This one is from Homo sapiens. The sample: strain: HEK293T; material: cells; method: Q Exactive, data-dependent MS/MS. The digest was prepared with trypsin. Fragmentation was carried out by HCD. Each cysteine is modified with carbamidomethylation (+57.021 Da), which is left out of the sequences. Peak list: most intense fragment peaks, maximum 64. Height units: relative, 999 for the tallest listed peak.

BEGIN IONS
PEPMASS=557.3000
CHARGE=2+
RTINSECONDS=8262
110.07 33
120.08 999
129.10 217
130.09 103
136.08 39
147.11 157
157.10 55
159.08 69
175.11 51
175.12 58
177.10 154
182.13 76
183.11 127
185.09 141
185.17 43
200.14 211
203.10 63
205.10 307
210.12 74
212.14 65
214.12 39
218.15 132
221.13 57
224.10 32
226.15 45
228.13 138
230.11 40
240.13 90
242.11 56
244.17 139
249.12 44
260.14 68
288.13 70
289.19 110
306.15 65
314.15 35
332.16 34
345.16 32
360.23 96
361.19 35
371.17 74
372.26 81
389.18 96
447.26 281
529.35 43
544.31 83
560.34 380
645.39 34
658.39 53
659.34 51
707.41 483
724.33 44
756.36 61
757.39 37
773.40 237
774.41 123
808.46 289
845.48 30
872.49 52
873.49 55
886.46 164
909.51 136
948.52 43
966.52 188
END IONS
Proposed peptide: FGTTFLSAAAK, probability 0.99
Modified residues: none; Elemental formula: C52H80N12O15; Calculated monoisotopic mass: 1112.5866 Da; Share of listed intensity explained: 67%; Protein match: Homeobox protein aristaless-like 4 (ALX4, Q9H161); Species: Homo sapiens; Precursor neutral mass: 1112.585 Da
Fragment assignments: 120.08: imm(F), 129.10: y1-H2O, 130.09: y1-NH3, 147.11: y1, 159.08: int GT, 175.11: int TT-CO, 177.10: a2, 185.09: int TT-H2O, 200.14: y2-H2O, 203.10: int TT, 205.10: b2, 214.12: int AAA, 218.15: y2, 221.13: int TF-CO, 230.11: int SAA, 249.12: int TF, 288.13: b3-H2O, 289.19: y3, 306.15: b3, 360.23: y4, 389.18: b4-H2O, 447.26: y5, 560.34: y6, 707.41: y7, 808.46: y8, 909.51: y9, 948.52: y10-H2O, 966.52: y10